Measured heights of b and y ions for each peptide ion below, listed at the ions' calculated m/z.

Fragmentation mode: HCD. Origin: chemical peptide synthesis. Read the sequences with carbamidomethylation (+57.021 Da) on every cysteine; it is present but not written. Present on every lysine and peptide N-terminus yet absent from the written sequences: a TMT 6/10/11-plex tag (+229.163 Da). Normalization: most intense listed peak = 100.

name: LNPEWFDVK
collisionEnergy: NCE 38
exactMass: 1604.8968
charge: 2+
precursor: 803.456
mz_values: [343.254, 376.276, 457.297, 475.344, 554.350, 575.311, 590.371, 683.393, 737.440, 869.472, 923.519, 1016.540, 1052.561, 1131.567, 1149.614, 1230.636, 1263.657]
intensity_values: [63, 50, 94, 100, 5, 1, 28, 34, 26, 15, 23, 6, 4, 29, 29, 5, 9]
ann: ["b1", "y1", "b2", "y2", "b3", "y7(2+)", "y3", "b4", "y4", "b5", "y5", "b6", "y6", "b7", "y7", "b8", "y8"]

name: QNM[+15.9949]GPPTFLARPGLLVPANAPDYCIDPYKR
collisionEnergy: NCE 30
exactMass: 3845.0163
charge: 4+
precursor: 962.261
mz_values: [175.119, 358.229, 396.750, 672.353, 729.890, 778.392, 792.493, 907.520, 920.011, 954.977, 969.545, 1057.572, 1076.579, 1110.612, 1146.130, 1163.605, 1194.657, 1231.634, 1252.170, 1527.773, 1555.778]
intensity_values: [4, 4, 100, 22, 4, 6, 6, 2, 4, 8, 8, 4, 2, 4, 6, 2, 4, 12, 8, 12, 2]
ann: ["y1", "b1", "y4(2+)", "y8(2+)", "b11(2+)", "y10(2+)", "y4", "y5", "b15(2+)", "y14(2+)", "b16(2+)", "y26(3+)", "y27(3+)", "b19(2+)", "b20(2+)", "y29(3+)", "b21(2+)", "b9", "b22(2+)", "b26(2+)", "y10"]

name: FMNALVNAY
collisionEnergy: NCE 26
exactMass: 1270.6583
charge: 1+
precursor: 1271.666
mz_values: [377.239, 508.279, 622.322, 693.359, 806.443, 905.512, 1019.555, 1090.592]
intensity_values: [7, 10, 16, 42, 88, 100, 51, 54]
ann: ["b1", "b2", "b3", "b4", "b5", "b6", "b7", "b8"]

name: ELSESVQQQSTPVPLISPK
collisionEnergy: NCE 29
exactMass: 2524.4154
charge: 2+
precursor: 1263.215
mz_values: [359.213, 376.276, 472.297, 473.328, 559.329, 560.361, 673.445, 688.371, 775.404, 786.529, 874.472, 883.581, 982.650, 1002.531, 1079.703, 1130.589, 1180.750, 1258.648, 1267.782, 1345.680, 1395.841, 1446.727, 1523.899, 1642.849, 1651.958, 1751.026, 1838.058, 1852.985, 1966.069, 1967.101]
intensity_values: [10, 14, 11, 93, 8, 82, 21, 18, 15, 2, 25, 100, 2, 26, 51, 24, 12, 25, 14, 16, 7, 37, 5, 34, 7, 2, 4, 5, 9, 15]
ann: ["b1", "y1", "b2", "y2", "b3", "y3", "y4", "b4", "b5", "y5", "b6", "y6", "y7", "b7", "y8", "b8", "y9", "b9", "y10", "b10", "y11", "b11", "y12", "b13", "y13", "y14", "y15", "b15", "b16", "y16"]

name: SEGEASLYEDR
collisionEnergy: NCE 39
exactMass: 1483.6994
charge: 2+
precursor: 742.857
mz_values: [175.119, 290.146, 317.202, 419.188, 446.245, 503.266, 582.252, 632.309, 695.336, 703.346, 782.368, 790.378, 853.405, 903.462, 982.448, 1039.469, 1066.525, 1168.512, 1195.568, 1310.595]
intensity_values: [100, 49, 17, 4, 16, 6, 5, 21, 3, 16, 4, 27, 10, 14, 1, 10, 5, 4, 3, 5]
ann: ["y1", "y2", "b1", "y3", "b2", "b3", "y4", "b4", "y5", "b5", "y6", "b6", "y7", "b7", "y8", "y9", "b8", "y10", "b9", "b10"]

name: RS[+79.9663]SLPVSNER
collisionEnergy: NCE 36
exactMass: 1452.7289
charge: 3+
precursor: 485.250
mz_values: [175.119, 193.639, 277.138, 304.162, 320.654, 351.182, 377.197, 418.204, 425.723, 505.237, 604.305, 640.316, 701.358, 753.386, 814.442, 901.474]
intensity_values: [37, 23, 41, 4, 24, 14, 9, 5, 2, 50, 29, 2, 100, 2, 5, 9]
ann: ["y1", "b1(2+)", "b2(2+)", "y2", "b3(2+)", "y6(2+)", "b4(2+)", "y3", "b5(2+)", "y4", "y5", "b9(2+)", "y6", "b4", "y7", "y8"]

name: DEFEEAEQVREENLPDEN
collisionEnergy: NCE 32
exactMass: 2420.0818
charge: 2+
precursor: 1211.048
mz_values: [262.103, 345.197, 474.183, 474.240, 587.267, 621.308, 731.854, 750.351, 796.375, 860.897, 879.393, 917.918, 950.430, 974.460, 1022.987, 1079.473, 1080.500, 1115.496, 1145.021, 1207.532, 1306.600]
intensity_values: [3, 47, 56, 31, 8, 17, 8, 25, 6, 19, 22, 33, 11, 53, 6, 14, 100, 6, 31, 8, 6]
ann: ["y2", "b1", "y4", "b2", "y5", "b3", "b10(2+)", "b4", "b11(2+)", "b12(2+)", "b5", "b13(2+)", "b6", "b14(2+)", "b15(2+)", "b7", "b16(2+)", "y9", "b17(2+)", "b8", "b9"]